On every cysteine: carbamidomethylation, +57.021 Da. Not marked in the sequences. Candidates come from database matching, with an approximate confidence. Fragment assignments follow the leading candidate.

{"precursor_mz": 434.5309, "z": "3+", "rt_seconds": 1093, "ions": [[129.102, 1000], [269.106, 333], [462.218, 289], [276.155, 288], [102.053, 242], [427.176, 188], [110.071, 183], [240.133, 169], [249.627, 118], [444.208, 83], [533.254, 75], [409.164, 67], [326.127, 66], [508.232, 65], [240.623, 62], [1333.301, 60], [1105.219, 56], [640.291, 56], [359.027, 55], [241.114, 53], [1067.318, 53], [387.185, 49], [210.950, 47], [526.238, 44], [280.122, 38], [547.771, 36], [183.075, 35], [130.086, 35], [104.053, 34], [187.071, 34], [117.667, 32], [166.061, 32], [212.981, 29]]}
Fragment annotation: 276.16 = y2, 462.22 = y4, 533.25 = y5, 269.11 = b2, 326.13 = b3, 427.18 = b4, 526.24 = b5, 640.29 = b6, 387.19 = y3-H2O, 444.21 = y4-H2O, 409.16 = b4-H2O, 508.23 = b5-H2O, 241.11 = a2, 187.07 = int GE, 102.05 = E immonium, 104.05 = M immonium, 110.07 = H immonium
Best candidate: MHGTVNEAGEKE
Chance of being right: 99%
Chemical formula: C52H84N16O21S | Bond coverage: 8 of 11 | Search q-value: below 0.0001 | Protein match: N-acetyltransferase (HMPREF9195_00281, A0AA87NT09) | Protein positions: 153-164

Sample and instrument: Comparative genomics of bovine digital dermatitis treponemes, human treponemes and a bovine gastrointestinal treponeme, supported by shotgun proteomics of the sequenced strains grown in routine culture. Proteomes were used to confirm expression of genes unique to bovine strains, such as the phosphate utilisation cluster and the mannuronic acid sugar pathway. Recorded for this sample: material: cell pellet. Digested with trypsin. The instrument in this experiment was Q Exactive.